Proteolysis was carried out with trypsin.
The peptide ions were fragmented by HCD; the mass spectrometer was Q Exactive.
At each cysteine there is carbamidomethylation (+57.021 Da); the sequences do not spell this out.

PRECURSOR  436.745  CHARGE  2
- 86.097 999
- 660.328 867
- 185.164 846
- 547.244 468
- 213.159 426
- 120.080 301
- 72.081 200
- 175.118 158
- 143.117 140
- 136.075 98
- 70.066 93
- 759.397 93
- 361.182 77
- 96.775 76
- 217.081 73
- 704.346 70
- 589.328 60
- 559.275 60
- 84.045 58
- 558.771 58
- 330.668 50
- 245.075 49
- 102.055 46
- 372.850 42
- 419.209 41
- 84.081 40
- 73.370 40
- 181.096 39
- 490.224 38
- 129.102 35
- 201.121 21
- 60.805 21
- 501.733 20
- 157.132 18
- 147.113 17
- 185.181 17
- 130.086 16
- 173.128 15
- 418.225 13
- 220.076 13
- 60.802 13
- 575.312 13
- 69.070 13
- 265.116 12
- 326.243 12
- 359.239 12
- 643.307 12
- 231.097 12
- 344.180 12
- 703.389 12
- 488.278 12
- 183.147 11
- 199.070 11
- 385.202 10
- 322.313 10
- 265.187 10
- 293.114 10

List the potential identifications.
IVIGEGER (0.99)

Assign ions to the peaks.
| m/z | ion |
|---|---|
| 72.081 | imm V |
| 84.045 | imm E-18 |
| 86.097 | imm L/I |
| 102.055 | imm E |
| 175.118 | y(1) |
| 185.164 | a(2) |
| 213.159 | b(2) |
| 326.243 | b(3) |
| 330.668 | y(6)^2 |
| 361.182 | y(3) |
| 490.224 | y(4) |
| 547.244 | y(5) |
| 643.307 | y(6)-17 |
| 660.328 | y(6) |
| 759.397 | y(7) |